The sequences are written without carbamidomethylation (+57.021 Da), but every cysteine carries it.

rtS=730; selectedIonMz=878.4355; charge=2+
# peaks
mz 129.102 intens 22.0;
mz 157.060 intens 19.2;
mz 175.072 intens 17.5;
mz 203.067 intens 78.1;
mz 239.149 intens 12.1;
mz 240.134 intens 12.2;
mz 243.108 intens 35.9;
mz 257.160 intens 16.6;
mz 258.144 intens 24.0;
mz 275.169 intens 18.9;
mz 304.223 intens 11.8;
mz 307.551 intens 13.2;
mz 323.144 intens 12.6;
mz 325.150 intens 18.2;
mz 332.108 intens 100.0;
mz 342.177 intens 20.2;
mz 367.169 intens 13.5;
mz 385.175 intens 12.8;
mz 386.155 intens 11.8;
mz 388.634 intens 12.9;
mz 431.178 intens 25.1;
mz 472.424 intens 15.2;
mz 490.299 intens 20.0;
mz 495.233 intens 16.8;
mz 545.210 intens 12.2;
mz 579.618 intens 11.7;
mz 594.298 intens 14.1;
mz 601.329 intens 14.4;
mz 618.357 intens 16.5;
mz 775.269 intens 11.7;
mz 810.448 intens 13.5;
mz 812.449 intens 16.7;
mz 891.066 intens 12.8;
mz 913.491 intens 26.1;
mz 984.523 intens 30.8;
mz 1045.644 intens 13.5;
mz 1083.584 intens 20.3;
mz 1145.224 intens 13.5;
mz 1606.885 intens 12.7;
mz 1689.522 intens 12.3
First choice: SDEVNQVATGHQSKQK (secure)
Modified residues: none | Chemical formula: C71H118N24O28 | Calculated monoisotopic mass: 1754.8547 Da | Explained intensity: 63% | Neutral mass: 1754.856 Da
Fragment assignments: [(129.102, "y1-H2O"), (175.072, "a2"), (203.067, "b2"), (243.108, "internal-NQ"), (257.160, "y2-H2O"), (258.144, "y2-NH3"), (275.169, "y2"), (323.144, "internal-GHQ"), (332.108, "b3"), (342.177, "internal-VNQ"), (431.178, "b4"), (490.299, "y4"), (601.329, "y5-NH3"), (618.357, "y5"), (812.449, "y7"), (913.491, "y8"), (984.523, "y9"), (1083.584, "y10")]

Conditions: Precursor fragmentation: HCD. The peptides are synthetic standards.